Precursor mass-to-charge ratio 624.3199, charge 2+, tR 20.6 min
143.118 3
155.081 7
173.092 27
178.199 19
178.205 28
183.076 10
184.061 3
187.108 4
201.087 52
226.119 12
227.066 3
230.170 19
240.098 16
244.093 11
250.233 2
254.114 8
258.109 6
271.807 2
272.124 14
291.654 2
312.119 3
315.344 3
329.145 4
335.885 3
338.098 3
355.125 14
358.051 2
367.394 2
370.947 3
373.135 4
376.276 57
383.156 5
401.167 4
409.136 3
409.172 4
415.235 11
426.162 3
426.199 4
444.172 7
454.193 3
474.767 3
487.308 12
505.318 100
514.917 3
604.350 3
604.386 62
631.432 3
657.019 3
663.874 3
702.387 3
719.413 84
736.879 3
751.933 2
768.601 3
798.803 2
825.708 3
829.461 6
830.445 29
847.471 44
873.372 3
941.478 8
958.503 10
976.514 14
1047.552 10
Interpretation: EAAEQDVEK[TMT6plex] 0.99
Elemental formula: C49[13C]4H87N12[15N]O21 | Monoisotopic mass: 1246.6244 Da | Mass error: +0.7 ppm | Bonds covered: 7 of 8 | Protein's organism: Mus musculus | Measured neutral mass: 1246.625 Da | Order taken from the database: E1-A2
Explained peaks:
mz,ion
376.28,y1
505.32,y2
604.39,y3
719.41,y4
847.47,y5
976.51,y6
1047.55,y7
201.09,b2
272.12,b3
401.17,b4
487.31,y2-H2O
702.39,y4-NH3
829.46,y5-H2O
830.45,y5-NH3
415.24,y5-H2O 2+
958.50,y6-H2O
183.08,b2-H2O
254.11,b3-H2O
383.16,b4-H2O
173.09,a2
240.10,internal EQ-H2O
244.09,internal QD
258.11,internal EQ
329.15,internal AEQ
355.13,internal EQD-H2O
373.14,internal EQD
444.17,internal AEQD
230.17,whole tag

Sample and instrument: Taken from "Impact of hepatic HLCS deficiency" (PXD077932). The sample was sourced from Mus musculus. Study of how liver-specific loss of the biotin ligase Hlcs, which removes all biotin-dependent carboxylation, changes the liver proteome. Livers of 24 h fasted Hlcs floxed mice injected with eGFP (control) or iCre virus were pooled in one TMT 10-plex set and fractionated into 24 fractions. The sample: run type: fraction series; material: liver; genotype: Hlcs floxed; time: 24 h fasted; tmt mix: eGFP-injected control and iCre-injected Hlcs liver knockout; fraction: 7. Cleaved with trypsin. Note that the data were acquired on Orbitrap Fusion Lumos with HCD fragmentation.